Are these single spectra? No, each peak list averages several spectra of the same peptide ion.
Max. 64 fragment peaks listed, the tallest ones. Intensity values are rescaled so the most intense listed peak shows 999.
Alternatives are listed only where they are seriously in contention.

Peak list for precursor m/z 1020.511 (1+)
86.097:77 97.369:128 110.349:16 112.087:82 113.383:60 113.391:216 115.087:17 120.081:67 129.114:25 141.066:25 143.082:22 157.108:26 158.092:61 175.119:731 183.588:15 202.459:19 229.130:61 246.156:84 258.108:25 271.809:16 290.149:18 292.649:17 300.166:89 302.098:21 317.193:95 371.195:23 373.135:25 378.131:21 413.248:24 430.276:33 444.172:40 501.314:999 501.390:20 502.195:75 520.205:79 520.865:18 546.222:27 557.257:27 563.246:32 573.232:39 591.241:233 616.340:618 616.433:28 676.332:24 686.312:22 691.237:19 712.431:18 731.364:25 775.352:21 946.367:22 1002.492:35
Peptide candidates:
  AAFDDAIAAR (very high, 99%)
Chemical formula: C44H69N13O15; Calculated monoisotopic mass: 1019.5036 Da; Matched intensity: 77%; Bond coverage: 8 of 9; Species: Escherichia coli; Residues the ladder does not order: none
Fragment annotation:
86.097 77 immonium L/I
97.369 128 ?
110.349 16 ?
112.087 82 immonium R-NH3
113.383 60 ?
113.391 216 ?
115.087 17 a2
120.081 67 immonium F
129.114 25 immonium R
141.066 25 ?
143.082 22 b2
157.108 26 y1-H2O
158.092 61 ?
175.119 731 y1
183.588 15 ?
202.459 19 ?
229.130 61 ?
246.156 84 y2
258.108 25 ?
271.809 16 ?
290.149 18 b3
292.649 17 ?
300.166 89 ?
302.098 21 internal DDA
317.193 95 y3
371.195 23 internal DAIA
373.135 25 ?
378.131 21 internal FDD
413.248 24 ?
430.276 33 y4
444.172 40 ?
501.314 999 y5
501.390 20 ?
502.195 75 b5-H2O
520.205 79 b5
520.865 18 ?
546.222 27 ?
557.257 27 ?
563.246 32 a6
573.232 39 b6-H2O
591.241 233 b6
616.340 618 y6
616.433 28 ?
676.332 24 ?
686.312 22 b7-H2O
691.237 19 ?
712.431 18 ?
731.364 25 y7
775.352 21 b8
946.367 22 ?
1002.492 35 prec-H2O

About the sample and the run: In terms of species, the sample is from Escherichia coli. The spectra were recorded with HCD fragmentation.